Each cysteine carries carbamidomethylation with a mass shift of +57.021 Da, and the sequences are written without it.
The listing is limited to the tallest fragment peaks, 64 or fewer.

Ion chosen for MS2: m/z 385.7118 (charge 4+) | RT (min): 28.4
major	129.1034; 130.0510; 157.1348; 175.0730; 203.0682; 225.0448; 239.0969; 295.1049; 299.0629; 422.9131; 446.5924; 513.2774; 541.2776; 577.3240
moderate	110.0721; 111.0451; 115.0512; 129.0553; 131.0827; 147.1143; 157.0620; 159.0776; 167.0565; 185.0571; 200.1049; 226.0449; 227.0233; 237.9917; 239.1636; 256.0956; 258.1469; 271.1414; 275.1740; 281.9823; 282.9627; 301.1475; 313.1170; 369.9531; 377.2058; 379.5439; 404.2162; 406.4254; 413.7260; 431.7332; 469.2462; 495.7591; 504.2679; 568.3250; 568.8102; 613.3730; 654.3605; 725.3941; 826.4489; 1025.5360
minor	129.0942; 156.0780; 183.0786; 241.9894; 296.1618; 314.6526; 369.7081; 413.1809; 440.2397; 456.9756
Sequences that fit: {"DSAIKAQTALHEQK": 0.99}
Modified residues: none
Chemical formula: C65H110N20O23
Mass error: +8.3 ppm
Backbone bonds with an ion: 11 of 13
Protein: CUGBP Elav-like family member 5 (CELF5, Q8N6W0)
Residues: 97-110
Organism: Homo sapiens
Residues whose order the peaks leave open: D1-S2, A6-Q7
Peaks accounted for:
y1	147.1143
y2	275.1740
y3	404.2162
y4	541.2776
y4^2	271.1414
y5	654.3605
y6	725.3941
y7	826.4489
y7^2	413.7260
y9	1025.5360
y9^2	513.2774
y10^2	577.3240
y11^3	422.9131
y12^3	446.5924
b2	203.0682
b5^2	258.1469
b11^2	568.8102
b11^3	379.5439
y1-H2O	129.1034
y8-NH3^2	469.2462
y9-H2O^2	504.2679
y10-H2O^2	568.3250
b2-H2O	185.0571
b3-H2O	256.0956
a2	175.0730
SA-CO internal	131.0827
SA internal	159.0776
AQ internal	200.1049
immonium H	110.0721

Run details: Sample: Homo sapiens. The enzyme used for digestion was trypsin. Fragmentation used: HCD.